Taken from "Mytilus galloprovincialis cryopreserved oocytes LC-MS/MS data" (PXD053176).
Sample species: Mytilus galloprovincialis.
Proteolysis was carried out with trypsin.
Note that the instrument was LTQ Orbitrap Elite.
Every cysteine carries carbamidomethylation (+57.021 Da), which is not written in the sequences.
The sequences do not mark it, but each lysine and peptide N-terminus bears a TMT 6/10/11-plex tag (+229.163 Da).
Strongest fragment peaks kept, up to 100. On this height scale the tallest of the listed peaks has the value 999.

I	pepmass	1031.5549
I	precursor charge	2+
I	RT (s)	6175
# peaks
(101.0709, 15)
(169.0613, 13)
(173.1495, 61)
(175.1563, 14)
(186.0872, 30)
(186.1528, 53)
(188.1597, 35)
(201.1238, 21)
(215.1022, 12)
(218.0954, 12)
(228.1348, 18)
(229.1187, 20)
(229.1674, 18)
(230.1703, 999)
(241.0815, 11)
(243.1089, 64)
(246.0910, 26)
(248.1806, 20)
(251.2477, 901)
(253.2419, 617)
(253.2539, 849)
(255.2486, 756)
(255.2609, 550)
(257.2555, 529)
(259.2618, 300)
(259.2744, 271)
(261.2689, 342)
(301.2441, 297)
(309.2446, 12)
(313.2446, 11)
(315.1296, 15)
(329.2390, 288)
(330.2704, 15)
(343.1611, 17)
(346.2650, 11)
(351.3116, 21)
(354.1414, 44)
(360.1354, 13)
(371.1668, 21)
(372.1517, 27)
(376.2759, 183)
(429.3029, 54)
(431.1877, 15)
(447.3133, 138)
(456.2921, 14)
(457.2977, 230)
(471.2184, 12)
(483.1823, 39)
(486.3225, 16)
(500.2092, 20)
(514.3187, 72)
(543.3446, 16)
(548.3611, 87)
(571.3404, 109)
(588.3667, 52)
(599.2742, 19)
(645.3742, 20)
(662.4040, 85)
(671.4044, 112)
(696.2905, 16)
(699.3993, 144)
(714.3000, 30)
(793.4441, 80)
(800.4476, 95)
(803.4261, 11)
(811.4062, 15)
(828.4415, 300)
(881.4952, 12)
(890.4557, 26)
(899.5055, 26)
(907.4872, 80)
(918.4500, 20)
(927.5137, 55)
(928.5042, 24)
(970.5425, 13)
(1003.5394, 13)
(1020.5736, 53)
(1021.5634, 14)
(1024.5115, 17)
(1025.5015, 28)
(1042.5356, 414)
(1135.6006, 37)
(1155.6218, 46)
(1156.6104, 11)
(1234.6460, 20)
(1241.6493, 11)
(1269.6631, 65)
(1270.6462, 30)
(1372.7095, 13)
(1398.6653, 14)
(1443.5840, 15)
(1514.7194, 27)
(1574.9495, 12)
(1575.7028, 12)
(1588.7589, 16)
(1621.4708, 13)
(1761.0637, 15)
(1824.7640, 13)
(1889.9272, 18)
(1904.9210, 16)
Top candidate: VQGGQEVDINMNTAK
ID confidence: firm, 99%
Next best: none in contention
Molecular formula: C81[13C]8H150N22[15N]2O29S | Calculated mass: 2061.0930 Da | Mass error: +1.1 ppm | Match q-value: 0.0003 | Protein: Hemicentin (MGAL_10B047027, A0A8B6FU41)
Peak labels: y(1) = 376.28 | y(2) = 447.31 | y(3) = 548.36 | y(4) = 662.40 | y(5) = 793.44 | y(6) = 907.49 | y(7) = 1020.57 | y(8) = 1135.60 | b(1) = 329.24 | b(2) = 457.30 | b(3) = 514.32 | b(4) = 571.34 | b(5) = 699.40 | b(6) = 828.44 | b(7) = 927.51 | b(8) = 1042.54 | b(9) = 1155.62 | b(10) = 1269.66 | y(4)-NH3 = 645.37 | y(6)-NH3 = 890.46 | y(7)-NH3 = 1003.54 | b(8)-NH3 = 1025.50 | a(1) = 301.24 | a(2) = 429.30 | a(3) = 486.32 | a(4) = 543.34 | a(5) = 671.40 | a(6) = 800.45 | internal-QGG = 243.11 | internal-GQE = 315.13 | internal-DIN = 343.16 | internal-NMN = 360.14 | internal-QGGQ = 371.17 | internal-GGQE = 372.15 | Q immonium = 101.07 | whole tag = 230.17